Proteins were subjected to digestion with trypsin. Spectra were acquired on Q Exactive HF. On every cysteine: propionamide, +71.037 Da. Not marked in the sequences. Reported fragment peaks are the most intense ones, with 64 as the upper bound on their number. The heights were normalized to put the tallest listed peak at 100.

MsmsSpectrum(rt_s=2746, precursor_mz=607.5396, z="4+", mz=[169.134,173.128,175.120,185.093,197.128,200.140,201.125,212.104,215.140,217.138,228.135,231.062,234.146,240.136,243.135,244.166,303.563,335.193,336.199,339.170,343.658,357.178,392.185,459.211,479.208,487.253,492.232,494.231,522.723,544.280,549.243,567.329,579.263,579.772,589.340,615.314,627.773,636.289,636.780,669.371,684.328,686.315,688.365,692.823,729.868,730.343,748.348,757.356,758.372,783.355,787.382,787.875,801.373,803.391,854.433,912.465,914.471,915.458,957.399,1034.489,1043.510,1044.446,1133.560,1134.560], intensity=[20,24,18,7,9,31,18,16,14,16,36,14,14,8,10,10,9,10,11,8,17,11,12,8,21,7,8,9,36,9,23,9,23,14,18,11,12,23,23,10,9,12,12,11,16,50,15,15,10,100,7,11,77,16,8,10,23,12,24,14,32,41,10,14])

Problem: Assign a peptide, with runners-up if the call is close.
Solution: KAEASGADALELNLSCPHGMGER - 99%

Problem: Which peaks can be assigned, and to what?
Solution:
175.12,y1
492.23,y4
549.24,y5
686.32,y6
343.66,y6++
783.36,y7
392.19,y7++
957.40,y8
479.21,y8++
1044.45,y9
522.72,y9++
579.26,y10++
636.29,y11++
692.82,y12++
757.36,y13++
200.14,b2
487.25,b5
544.28,b6
615.31,b7
730.34,b8
801.37,b9
914.47,b10
1043.51,b11
627.77,y11-NH3++
684.33,y12-NH3++
748.35,y13-H2O++
173.13,internal-LS-CO
201.13,internal-LS
215.14,internal-LE-CO
228.14,internal-LN
243.14,internal-LE
339.17,internal-ELN-H2O
357.18,internal-ELN

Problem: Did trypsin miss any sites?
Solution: 1 missed: after K1.

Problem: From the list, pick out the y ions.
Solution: y1, y4, y5, y6, y7, y8, y9, y10, y11, y12 and y13.